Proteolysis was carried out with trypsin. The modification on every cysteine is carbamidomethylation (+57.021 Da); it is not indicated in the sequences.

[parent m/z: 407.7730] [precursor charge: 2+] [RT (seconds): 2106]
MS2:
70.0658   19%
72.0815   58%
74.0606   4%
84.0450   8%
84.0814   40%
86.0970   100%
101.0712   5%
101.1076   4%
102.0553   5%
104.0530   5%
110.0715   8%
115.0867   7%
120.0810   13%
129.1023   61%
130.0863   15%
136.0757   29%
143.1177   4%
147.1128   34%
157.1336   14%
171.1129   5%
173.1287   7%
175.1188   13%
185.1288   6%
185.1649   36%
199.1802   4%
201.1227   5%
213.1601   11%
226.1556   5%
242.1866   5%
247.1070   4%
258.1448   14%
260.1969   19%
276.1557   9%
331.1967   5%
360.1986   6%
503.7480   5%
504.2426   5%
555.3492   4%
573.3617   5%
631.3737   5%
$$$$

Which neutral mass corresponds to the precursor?
By the relation M = (m/z − 1.00728) × 2, M is 813.531 Da.

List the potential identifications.
KLVVDIK, 0.85

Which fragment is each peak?
imm(V)	72.08
imm(K-NH3)	84.08
imm(L/I)	86.10
a1	101.11
y1-H2O	129.10
y1-NH3	130.09
y1	147.11
b2	242.19
y2	260.20
b5	555.35
y5	573.36

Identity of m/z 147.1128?
m/z 147.1128 is y1: the last residue (K), charge 1+.